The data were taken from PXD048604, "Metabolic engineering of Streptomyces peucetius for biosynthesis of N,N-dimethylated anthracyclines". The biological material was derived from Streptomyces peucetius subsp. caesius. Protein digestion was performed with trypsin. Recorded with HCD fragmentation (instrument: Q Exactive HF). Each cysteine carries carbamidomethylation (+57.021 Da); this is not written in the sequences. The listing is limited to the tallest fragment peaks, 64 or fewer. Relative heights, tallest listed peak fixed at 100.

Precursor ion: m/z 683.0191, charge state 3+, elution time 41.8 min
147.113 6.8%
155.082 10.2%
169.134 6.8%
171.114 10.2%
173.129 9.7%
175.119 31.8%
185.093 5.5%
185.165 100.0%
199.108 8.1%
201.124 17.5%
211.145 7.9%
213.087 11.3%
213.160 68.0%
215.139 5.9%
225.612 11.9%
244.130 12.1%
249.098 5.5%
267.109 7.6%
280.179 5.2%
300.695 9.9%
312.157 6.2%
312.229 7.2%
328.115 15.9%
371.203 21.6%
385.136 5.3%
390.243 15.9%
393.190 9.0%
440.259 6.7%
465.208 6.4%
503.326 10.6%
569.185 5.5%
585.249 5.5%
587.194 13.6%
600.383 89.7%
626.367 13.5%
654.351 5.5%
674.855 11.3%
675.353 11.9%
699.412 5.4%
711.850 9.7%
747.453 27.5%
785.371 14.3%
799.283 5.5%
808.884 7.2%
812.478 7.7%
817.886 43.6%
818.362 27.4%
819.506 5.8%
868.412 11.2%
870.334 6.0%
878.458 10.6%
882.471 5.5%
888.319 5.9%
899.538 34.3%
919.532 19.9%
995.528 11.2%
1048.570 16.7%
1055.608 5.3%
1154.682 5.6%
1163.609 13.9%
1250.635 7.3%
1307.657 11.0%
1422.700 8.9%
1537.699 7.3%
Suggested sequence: IVVTPDDGSDETAFPISKR
Chance of being right: 50%
Close rivals: LVVTPDDGSDETAFPISKR (prob. 50%)
I/L variants: identical fragment masses.
Observed mass: 2046.035 Da
Explained peaks (first sequence):
185.17: a(2)
600.38: y(5)
213.16: b(2)
817.89: y(15)++
175.12: y(1)
747.45: y(6)
919.53: y(8)
201.12: internal VT
1048.57: y(9)
328.12: internal PDD
390.24: y(3)
1163.61: y(10)
587.19: internal PDDGSD
213.09: internal PD
868.41: y(16)++
1307.66: y(12)
503.33: y(4)
171.11: internal TP-CO
300.70: y(5)++
711.85: y(13)++
173.13: internal VT-CO
1422.70: y(13)
199.11: internal TP
211.15: internal PI
1250.64: y(11)
1537.70: y(14)
808.88: y(15)-H2O++
312.23: b(3)
185.09: internal PD-CO
385.14: internal PDDG